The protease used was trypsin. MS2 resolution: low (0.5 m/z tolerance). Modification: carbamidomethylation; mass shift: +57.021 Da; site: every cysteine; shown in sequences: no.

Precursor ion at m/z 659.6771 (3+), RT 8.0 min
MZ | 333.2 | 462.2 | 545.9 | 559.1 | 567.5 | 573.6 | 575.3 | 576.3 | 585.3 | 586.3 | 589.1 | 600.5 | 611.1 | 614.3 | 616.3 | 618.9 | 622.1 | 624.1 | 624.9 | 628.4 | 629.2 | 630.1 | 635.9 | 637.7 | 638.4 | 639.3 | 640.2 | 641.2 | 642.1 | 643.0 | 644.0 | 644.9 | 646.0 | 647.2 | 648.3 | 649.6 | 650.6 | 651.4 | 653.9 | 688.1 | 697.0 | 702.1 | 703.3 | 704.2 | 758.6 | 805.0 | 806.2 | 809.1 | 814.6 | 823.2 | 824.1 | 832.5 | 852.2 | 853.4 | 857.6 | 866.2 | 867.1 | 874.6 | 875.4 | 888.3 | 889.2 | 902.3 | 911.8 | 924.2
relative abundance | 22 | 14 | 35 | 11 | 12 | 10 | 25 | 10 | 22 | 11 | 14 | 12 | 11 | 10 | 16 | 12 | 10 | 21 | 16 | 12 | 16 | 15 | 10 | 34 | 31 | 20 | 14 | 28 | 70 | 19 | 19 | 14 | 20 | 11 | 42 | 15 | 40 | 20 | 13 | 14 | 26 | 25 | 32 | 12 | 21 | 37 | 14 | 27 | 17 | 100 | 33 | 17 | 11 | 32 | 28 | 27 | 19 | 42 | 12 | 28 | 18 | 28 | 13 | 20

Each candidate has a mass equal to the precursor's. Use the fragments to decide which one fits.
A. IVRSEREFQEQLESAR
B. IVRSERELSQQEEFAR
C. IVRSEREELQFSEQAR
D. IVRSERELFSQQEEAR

A
b and y ion matches: 16 for A, 7 for B, 6 for C and 6 for D.

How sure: very high
Explained peaks:
m/z 333.2: y3
m/z 462.2: y4
m/z 573.6: b9^2+
m/z 575.3: y5
m/z 576.3: y5 iso1
m/z 585.3: b5
m/z 586.3: b5 iso1
m/z 618.9: y10^2+
m/z 637.7: b10^2+
m/z 653.9: precursor-18^3+
m/z 697.0: y11^2+
m/z 702.1: b11^2+
m/z 703.3: y6
m/z 704.2: y6 iso1
m/z 758.6: b12^2+
m/z 805.0: y13^2+
m/z 823.2: b13^2+
m/z 832.5: y7
m/z 853.4: b7-17